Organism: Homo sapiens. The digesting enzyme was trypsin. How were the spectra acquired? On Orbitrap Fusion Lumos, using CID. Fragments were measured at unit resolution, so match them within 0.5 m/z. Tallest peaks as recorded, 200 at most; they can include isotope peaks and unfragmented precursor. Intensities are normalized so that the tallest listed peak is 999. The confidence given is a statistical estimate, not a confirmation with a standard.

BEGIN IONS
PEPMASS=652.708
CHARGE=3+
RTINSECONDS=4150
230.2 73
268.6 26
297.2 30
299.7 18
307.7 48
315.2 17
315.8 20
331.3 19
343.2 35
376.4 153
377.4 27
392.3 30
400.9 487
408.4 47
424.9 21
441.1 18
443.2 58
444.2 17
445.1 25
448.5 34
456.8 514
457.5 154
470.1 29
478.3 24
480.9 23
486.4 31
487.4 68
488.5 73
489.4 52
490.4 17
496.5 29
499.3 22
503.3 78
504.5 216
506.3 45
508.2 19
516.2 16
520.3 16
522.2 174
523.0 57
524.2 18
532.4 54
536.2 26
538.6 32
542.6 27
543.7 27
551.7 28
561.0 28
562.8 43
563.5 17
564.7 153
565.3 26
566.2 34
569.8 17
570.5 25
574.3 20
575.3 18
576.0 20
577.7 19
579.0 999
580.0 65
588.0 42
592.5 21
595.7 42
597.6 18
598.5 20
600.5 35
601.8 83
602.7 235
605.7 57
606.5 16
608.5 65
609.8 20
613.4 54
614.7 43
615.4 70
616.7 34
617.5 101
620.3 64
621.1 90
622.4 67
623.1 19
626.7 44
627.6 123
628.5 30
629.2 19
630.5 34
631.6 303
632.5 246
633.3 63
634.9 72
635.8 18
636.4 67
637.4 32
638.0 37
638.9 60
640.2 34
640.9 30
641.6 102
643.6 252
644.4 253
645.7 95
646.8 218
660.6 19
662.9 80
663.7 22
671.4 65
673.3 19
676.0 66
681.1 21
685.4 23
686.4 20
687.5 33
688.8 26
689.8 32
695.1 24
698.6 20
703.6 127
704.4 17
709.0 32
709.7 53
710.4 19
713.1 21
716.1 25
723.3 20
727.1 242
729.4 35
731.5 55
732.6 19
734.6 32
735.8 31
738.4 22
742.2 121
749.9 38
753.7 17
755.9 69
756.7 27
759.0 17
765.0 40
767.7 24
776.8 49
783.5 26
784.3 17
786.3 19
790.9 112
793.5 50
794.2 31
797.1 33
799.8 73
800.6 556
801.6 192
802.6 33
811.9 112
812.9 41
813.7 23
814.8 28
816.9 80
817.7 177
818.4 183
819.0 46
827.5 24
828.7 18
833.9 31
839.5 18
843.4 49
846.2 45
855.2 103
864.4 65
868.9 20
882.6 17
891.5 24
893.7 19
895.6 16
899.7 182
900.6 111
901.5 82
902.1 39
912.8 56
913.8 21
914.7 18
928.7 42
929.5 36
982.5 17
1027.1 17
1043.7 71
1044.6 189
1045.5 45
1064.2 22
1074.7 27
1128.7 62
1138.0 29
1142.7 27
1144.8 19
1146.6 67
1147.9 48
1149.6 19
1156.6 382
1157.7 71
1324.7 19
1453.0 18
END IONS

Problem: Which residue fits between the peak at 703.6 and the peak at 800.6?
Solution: The match is proline (P): gap 97.0, residue mass 97.1.

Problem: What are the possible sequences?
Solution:
1. [TMT6plex]-LRPGGSDMLPAQQK[TMT6plex] (prob. 99%)

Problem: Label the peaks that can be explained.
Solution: 376.4 y1+, 377.4 y1+ M+1, 400.9 y5++, 456.8 b7++, 504.5 y2+, 579.0 b9++, 627.6 b10++, 643.6 y10-H2O++, 646.8 p-H2O+++, 662.9 b11++, 703.6 y4+, 704.4 y4+ M+1, 727.1 b12++, 790.9 b13++, 800.6 y5+, 801.6 y5+ M+1, 1043.7 b8+, 1044.6 y7+, 1045.5 y7+ M+1, 1156.6 b9+, 1157.7 b9+ M+1

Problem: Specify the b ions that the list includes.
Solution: b7, b8, b9, b10, b11, b12 and b13.